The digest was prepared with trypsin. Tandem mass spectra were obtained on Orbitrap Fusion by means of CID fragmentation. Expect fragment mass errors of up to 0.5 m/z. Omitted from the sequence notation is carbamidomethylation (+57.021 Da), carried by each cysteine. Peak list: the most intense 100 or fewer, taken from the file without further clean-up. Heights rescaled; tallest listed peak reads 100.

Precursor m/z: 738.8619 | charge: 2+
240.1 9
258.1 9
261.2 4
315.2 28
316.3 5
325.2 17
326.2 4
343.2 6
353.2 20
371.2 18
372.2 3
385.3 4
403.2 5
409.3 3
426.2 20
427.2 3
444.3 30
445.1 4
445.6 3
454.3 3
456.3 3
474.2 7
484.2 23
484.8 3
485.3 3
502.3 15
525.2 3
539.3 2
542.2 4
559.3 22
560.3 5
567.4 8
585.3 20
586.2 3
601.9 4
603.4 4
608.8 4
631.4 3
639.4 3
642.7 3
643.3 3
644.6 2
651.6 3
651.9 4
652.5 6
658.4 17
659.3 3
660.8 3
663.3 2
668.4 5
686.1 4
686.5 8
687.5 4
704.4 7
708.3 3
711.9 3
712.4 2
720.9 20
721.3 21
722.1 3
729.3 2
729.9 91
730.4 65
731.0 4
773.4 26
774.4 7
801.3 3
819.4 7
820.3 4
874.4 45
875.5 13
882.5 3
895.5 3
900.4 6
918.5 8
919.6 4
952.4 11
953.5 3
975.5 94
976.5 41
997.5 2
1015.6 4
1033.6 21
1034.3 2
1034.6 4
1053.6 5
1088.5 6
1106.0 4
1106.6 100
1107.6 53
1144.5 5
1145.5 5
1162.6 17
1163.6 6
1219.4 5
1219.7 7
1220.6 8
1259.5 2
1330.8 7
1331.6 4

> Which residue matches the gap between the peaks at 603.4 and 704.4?
Gap of 101.0 observed, consistent with residue mass 101.0 for threonine (T).

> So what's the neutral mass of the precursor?
1475.709 Da, found by subtracting 1.00728 from the m/z and multiplying the difference by 2.

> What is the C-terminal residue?
Lysine, K.

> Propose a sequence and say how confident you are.
VGTIMTTDVDEPAK (prob. 0.99)

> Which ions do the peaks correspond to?
240.1 b3-18, 258.1 b3, 315.2 y3, 343.2 a4, 353.2 b4-18, 371.2 b4, 372.2 b4 iso1, 426.2 y4-18, 444.3 y4, 445.1 y4 iso1, 484.2 b5-18, 502.3 b5, 559.3 y5, 560.3 y5 iso1, 585.3 b6-18, 586.2 b6-18 iso1, 603.4 b6, 658.4 y6, 659.3 y6 iso1, 686.5 b7-18, 687.5 b7-18 iso1, 704.4 b7, 729.9 prec-18(2+), 773.4 y7, 774.4 y7 iso1, 801.3 b8-18, 819.4 b8, 820.3 b8 iso1, 874.4 y8, 875.5 y8 iso1, 900.4 b9-18, 918.5 b9, 919.6 b9 iso1, 975.5 y9, 976.5 y9 iso1, 1015.6 b10-18, 1033.6 b10, 1088.5 y10-18, 1106.6 y10, 1107.6 y10 iso1, 1144.5 b11-18, 1162.6 b11, 1163.6 b11 iso1, 1330.8 b13, 1331.6 b13 iso1

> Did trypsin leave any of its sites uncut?
None were missed.

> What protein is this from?
mannose-1-phosphate guanylyltransferase (AB1Y20_022361, A0AB34JHQ4), residues 128 to 141.